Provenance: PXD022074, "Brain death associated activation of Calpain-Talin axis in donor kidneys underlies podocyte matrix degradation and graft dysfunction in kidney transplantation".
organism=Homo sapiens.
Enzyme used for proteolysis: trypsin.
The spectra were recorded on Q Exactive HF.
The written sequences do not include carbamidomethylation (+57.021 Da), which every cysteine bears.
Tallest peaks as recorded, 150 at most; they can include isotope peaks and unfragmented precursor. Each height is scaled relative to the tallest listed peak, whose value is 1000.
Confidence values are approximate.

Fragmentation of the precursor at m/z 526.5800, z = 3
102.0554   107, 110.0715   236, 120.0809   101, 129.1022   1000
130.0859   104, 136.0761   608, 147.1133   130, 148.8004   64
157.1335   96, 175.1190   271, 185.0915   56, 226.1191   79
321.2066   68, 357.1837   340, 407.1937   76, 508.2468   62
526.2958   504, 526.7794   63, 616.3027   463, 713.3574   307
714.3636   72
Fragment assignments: imm Y (136.0761); y5 (616.3027); y6++ (357.1837); y6 (713.3574); y1 (175.1190); imm E (102.0554); int. KYD (407.1937); y6 isotope (714.3636)
Best match: TEKYDPMPPESQR, probability 90%
Modified residues: none | Elemental formula: C67H104N18O24S | Precursor error: -0.6 ppm | Share of listed intensity explained: 47% | Source protein: 1-phosphatidylinositol 4,5-bisphosphate phosphodiesterase gamma-2 (PLCG2, P16885) | Location: 1045-1057 | Species: Homo sapiens